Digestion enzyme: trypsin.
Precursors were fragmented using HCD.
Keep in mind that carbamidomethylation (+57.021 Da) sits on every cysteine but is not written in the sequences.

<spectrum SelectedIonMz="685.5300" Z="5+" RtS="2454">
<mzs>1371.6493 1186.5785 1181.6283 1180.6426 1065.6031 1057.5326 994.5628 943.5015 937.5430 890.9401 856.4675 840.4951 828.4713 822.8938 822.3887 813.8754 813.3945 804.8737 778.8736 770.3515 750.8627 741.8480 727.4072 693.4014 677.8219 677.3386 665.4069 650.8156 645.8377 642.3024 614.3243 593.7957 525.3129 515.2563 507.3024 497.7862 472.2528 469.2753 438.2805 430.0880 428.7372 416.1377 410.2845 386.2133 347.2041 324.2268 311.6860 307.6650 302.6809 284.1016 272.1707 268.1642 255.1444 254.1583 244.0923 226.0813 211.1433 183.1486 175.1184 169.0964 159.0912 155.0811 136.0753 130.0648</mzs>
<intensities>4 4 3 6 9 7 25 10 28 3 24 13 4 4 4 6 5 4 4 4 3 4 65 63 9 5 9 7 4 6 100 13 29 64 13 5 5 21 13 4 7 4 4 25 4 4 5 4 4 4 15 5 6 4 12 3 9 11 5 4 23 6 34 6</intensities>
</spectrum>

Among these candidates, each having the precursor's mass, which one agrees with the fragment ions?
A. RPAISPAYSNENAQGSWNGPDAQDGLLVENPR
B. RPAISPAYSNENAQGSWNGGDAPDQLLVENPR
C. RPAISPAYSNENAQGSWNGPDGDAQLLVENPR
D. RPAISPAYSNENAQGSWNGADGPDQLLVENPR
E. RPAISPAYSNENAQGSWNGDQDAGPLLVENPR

E, sequence RPAISPAYSNENAQGSWNGDQDAGPLLVENPR. Matched b and y ions by option: 26 for A, 27 for B, 26 for C, 27 for D and 31 for E.

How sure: 99%
Interpreted peaks:
136.0753 Imm-Y
155.0811 GP internal
159.0912 Imm-W
169.0964 PA internal
175.1184 y1
183.1486 PL-CO internal
211.1433 PL internal
226.0813 NE-H2O internal
244.0923 NE internal
254.1583 b2
255.1444 y2-NH3
268.1642 GPL internal
272.1707 y2
302.6809 b6-H2O++
307.6650 y5++
311.6860 b6++
324.2268 PLL internal
347.2041 b7++
386.2133 y3
410.2845 a4
416.1377 GDQD internal
428.7372 b8++
438.2805 b4
469.2753 y8++
472.2528 b9++
497.7862 y9++
507.3024 b5-H2O
515.2563 y4
525.3129 b5
593.7957 b11++
614.3243 y5
642.3024 b12-NH3++
645.8377 y12-H2O++
650.8156 b12++
665.4069 a7
677.8219 b13-NH3++
693.4014 b7
727.4072 y6
741.8480 b14-NH3++
778.8736 b15++
813.8754 b16-NH3++
822.3887 b16++
822.8938 b16++ M+1
828.4713 a8
840.4951 y7
856.4675 b8
890.9401 y16++
937.5430 y8
943.5015 b9
994.5628 y9
1057.5326 b10
1065.6031 y10
1186.5785 b11
1371.6493 b13